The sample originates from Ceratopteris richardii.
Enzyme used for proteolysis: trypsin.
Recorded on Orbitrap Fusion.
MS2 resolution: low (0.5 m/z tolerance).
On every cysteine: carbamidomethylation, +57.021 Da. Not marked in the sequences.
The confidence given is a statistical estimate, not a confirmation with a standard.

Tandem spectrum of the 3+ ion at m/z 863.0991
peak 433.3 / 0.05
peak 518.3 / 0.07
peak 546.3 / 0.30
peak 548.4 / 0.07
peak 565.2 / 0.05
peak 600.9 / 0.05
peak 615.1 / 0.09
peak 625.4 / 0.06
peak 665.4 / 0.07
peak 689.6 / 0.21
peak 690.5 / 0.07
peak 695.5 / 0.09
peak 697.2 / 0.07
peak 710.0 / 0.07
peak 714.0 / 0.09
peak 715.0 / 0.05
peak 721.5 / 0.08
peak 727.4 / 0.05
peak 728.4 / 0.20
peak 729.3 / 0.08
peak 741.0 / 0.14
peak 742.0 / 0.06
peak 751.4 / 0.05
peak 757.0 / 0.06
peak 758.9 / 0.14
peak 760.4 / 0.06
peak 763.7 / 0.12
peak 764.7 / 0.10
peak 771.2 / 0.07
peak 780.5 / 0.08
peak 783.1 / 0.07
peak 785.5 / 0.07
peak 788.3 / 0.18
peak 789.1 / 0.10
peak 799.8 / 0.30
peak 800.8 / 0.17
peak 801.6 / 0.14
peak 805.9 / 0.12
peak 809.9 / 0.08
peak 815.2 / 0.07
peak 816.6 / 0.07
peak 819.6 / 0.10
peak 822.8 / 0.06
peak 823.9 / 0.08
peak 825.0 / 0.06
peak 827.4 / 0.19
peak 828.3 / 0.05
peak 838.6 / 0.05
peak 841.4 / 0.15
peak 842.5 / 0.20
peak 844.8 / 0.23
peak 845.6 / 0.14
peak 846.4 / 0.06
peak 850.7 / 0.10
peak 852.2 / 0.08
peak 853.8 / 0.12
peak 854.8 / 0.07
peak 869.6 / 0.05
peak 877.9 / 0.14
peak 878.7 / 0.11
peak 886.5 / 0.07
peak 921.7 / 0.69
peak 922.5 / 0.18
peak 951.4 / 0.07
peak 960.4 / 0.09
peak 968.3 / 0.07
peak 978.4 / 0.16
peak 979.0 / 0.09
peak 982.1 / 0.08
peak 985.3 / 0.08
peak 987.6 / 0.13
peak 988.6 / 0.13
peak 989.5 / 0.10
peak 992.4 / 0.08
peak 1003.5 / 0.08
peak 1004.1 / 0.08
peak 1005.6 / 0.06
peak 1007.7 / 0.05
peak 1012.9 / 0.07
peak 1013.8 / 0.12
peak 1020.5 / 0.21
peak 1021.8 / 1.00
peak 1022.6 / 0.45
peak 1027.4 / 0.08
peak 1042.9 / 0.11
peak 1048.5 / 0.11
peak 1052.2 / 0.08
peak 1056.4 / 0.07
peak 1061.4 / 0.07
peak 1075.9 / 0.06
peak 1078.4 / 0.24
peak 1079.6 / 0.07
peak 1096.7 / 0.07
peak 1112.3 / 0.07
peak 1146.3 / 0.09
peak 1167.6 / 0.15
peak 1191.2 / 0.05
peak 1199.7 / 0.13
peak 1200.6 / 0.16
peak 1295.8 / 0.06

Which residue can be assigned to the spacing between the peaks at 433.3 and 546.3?
A difference of 113.0 is observed; it matches leucine or isoleucine (L/I), residue mass 113.1.

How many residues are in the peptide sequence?
It contains 23 residues.

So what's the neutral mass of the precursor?
The calculation (m/z − 1.00728) × 3 returns 2586.275 Da.

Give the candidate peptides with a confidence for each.
(ac)-M(ox)DQISISANQFHAVSTPTVDIVR 0.99

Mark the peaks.
433.3 = b3 | 546.3 = b4 | 721.5 = y13^2 | 728.4 = b6-18 | 729.3 = b6-18+i | 751.4 = b13^2 | 785.5 = y14^2 | 842.5 = y15^2 | 844.8 = b15^2 | 921.7 = y17^2 | 978.4 = y18^2 | 987.6 = y9 | 1021.8 = y19^2 | 1078.4 = y20^2 | 1199.7 = y22^2